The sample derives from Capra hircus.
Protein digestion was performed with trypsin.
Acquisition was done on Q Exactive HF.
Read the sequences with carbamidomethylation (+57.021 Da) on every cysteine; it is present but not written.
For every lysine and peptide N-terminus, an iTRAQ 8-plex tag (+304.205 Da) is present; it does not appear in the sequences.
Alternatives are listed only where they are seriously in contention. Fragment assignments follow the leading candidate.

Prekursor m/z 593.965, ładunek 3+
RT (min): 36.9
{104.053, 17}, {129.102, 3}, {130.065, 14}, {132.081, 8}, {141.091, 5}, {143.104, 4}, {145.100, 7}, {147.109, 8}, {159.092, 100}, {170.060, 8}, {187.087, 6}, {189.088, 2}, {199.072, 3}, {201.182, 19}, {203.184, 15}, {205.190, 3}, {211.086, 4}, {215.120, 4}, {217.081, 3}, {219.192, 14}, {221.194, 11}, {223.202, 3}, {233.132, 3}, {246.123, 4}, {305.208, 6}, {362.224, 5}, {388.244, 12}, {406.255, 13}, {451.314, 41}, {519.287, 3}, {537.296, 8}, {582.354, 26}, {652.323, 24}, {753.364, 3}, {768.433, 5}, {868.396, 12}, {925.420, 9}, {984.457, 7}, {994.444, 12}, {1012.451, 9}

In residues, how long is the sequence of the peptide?
Residue count: 10.

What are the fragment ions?
m/z 451.314: y1 +K
m/z 582.354: y2 +M
m/z 768.433: y3 +W
m/z 406.255: b1 +T
m/z 537.296: b2 +M
m/z 652.323: b3 +D
m/z 753.364: b4 +T
m/z 868.396: b5 +D
m/z 925.420: b6 +G
m/z 1012.451: b7 +S
m/z 519.287: b2-18
m/z 994.444: b7-18
m/z 984.457: a7
m/z 199.072: int. DT-18
m/z 217.081: int. DT
m/z 104.053: imm. M
m/z 159.092: imm. W
m/z 305.208: intact tag

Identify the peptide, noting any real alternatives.
TMDTDGSWMK
Estimated confidence: 0.99

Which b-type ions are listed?
b1, b2, b3, b4, b5, b6 and b7.

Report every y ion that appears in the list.
y1, y2 and y3.